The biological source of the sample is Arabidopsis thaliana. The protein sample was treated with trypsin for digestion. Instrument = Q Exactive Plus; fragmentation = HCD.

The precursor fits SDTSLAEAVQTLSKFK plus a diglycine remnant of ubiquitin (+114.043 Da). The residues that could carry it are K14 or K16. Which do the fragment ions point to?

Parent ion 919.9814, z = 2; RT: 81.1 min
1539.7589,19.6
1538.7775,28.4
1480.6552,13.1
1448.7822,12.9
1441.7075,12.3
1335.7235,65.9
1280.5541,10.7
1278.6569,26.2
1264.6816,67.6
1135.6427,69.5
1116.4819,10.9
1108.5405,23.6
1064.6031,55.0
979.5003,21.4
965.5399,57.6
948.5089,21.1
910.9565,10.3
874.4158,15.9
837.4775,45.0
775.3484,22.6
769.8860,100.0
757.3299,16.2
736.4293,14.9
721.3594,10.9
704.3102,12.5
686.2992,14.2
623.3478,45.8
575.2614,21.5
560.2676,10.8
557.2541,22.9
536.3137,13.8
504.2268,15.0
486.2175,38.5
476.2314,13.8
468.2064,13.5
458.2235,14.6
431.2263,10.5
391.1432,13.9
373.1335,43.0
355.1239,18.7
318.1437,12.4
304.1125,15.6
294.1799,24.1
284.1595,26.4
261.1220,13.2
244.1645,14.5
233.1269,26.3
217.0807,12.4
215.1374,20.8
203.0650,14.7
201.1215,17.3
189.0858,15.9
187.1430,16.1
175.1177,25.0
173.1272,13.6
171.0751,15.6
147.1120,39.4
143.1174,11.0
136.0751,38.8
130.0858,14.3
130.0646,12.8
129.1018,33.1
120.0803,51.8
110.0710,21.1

The position is K14, as in SDTSLAEAVQTLSK(gg)FK. Ion evidence (y1 at 147.1120 and y2 at 294.1799) fits K14, not K16.

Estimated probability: 99%
Ion assignments: Imm-F at 120.0803, y1-H2O at 129.1018, y1-NH3 at 130.0858, y1 at 147.1120, int(TS-H2O) at 171.0751, int(SL-CO) at 173.1272, int(TL-CO) at 187.1430, int(TS) at 189.0858, int(SL) at 201.1215, b2 at 203.0650, int(TL) at 215.1374, int(DT) at 217.0807, y2 at 294.1799, b3 at 304.1125, b4-H2O at 373.1335, b4 at 391.1432, a5 at 476.2314, b5-H2O at 486.2175, b5 at 504.2268, y3 at 536.3137, b6-H2O at 557.2541, b6 at 575.2614, y4 at 623.3478, b7-H2O at 686.2992, b7 at 704.3102, y5 at 736.4293, b8-H2O at 757.3299, b8 at 775.3484, y6 at 837.4775, b9 at 874.4158, y7-NH3 at 948.5089, y7 at 965.5399, y8 at 1064.6031, y9 at 1135.6427, y10 at 1264.6816, y11 at 1335.7235